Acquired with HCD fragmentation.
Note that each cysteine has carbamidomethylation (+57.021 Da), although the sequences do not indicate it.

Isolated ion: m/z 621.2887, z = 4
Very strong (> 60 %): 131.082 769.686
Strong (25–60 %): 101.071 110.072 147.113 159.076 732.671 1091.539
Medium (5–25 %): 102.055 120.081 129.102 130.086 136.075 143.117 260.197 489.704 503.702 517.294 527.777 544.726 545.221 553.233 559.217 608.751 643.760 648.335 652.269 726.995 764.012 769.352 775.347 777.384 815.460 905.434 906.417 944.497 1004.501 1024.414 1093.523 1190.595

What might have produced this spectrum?
SAQSSGDHQEQHVSVQEMQELK, probability 99%

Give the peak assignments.
147.113 (y(1)), 260.197 (y(2)), 517.294 (y(4)), 648.335 (y(5)), 777.384 (y(6)), 905.434 (y(7)), 1004.501 (y(8)), 1091.539 (y(9)), 1190.595 (y(10)), 732.671 (y(19)(3+)), 775.347 (y(20)(3+)), 159.076 (b(2)), 129.102 (y(1)-H2O), 130.086 (y(1)-NH3), 131.082 (a(2)), 101.071 (imm. Q), 102.055 (imm. E), 110.072 (imm. H)

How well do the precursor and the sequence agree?
Compared with the calculated m/z (621.2870), the error amounts to +2.7 ppm.

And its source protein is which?
Nucleoprotein TPR (TPR, P12270), residues 1459 to 1480.